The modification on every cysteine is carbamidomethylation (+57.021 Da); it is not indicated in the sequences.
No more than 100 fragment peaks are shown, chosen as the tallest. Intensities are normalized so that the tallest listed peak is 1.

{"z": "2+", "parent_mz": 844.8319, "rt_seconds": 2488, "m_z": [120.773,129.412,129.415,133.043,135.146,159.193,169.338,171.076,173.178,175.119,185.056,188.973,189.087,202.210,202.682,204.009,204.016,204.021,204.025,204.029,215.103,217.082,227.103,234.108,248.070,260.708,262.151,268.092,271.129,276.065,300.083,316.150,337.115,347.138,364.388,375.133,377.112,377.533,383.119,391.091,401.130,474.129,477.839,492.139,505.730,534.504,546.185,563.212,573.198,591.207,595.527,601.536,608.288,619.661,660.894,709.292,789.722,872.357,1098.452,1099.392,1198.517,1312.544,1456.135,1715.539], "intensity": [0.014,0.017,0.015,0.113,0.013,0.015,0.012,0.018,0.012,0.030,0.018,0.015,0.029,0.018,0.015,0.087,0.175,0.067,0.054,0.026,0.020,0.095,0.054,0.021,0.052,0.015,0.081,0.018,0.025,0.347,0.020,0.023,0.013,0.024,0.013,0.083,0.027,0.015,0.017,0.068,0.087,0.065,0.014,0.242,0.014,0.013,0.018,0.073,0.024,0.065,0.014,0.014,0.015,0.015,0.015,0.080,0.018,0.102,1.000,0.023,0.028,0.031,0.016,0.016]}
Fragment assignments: 175.119 [y(1)], 262.151 [y(2)], 709.292 [y(6)], 872.357 [y(7)], 1098.452 [y(9)], 1312.544 [y(11)], 217.082 [b(2)], 377.112 [b(3)], 492.139 [b(4)], 591.207 [b(5)], 474.129 [b(4)-H2O], 573.198 [b(5)-H2O], 189.087 [a(2)], 563.212 [a(5)], 215.103 [internal DV], 227.103 [internal PE], 248.070 [internal DC-CO], 276.065 [internal DC], 375.133 [internal CDV], 391.091 [internal DCD], 133.043 [imm C(cam)]
Interpretation: TDCDVPEYCTGESR
Reliability: 99%
Other contenders: none
Molecular formula: C66H101N19O29S2
Precursor mass error: +2.3 ppm
Matched intensity: 71%
Bonds covered: 8 of 13
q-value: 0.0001

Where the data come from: Proteolysis: trypsin. The instrument was Q Exactive.